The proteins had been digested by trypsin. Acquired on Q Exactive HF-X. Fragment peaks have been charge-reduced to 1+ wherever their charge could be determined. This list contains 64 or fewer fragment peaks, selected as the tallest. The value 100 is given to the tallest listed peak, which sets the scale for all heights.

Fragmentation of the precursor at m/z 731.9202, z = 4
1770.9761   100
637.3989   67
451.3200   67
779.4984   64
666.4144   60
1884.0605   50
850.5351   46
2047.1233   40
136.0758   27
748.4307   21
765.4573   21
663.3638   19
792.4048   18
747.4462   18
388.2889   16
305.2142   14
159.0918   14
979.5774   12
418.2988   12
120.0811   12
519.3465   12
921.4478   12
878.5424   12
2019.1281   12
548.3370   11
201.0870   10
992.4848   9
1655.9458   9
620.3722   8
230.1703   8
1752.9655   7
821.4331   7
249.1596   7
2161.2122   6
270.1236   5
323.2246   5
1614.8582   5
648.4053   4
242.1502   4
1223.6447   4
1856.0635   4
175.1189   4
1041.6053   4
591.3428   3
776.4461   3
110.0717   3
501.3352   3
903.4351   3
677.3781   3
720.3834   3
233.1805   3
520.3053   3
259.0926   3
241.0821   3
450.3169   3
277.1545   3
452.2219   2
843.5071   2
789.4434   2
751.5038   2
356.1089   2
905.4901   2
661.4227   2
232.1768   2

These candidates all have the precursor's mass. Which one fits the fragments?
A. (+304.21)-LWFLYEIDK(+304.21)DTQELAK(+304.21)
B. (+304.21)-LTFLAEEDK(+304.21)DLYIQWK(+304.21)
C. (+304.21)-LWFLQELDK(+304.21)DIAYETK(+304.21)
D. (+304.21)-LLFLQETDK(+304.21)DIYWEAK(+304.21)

B, i.e. (+304.21)-LTFLAEEDK(+304.21)DLYIQWK(+304.21). Matched b and y ions: 4 for A, 16 for B, 2 for C and 2 for D.

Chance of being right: 0.99
Peak labels: immonium F 120.0811, immonium Y 136.0758, immonium W 159.0918, int. AE 201.0870, int. EE-H2O 241.0821, int. IQ 242.1502, int. LY-CO 249.1596, int. EE 259.0926, int. LY 277.1545, cleaved tag 305.2142, b1 418.2988, y1 451.3200, b2-H2O 501.3352, b2 519.3465, int. DK(+304.21) 548.3370, y2-NH3 620.3722, y2 637.3989, b3-H2O 648.4053, int. K(+304.21)DL 661.4227, int. DK(+304.21)D 663.3638, b3 666.4144, int. EDK(+304.21) 677.3781, y3-H2O 747.4462, y3-NH3 748.4307, a4 751.5038, y3 765.4573, int. DK(+304.21)DL 776.4461, b4 779.4984, int. EDK(+304.21)D 792.4048, b5 850.5351, y4 878.5424, b6 979.5774, y5 1041.6053, b8 1223.6447, b9 1655.9458, b10-H2O 1752.9655, b10 1770.9761, a11 1856.0635, b11 1884.0605, a12 2019.1281, b12 2047.1233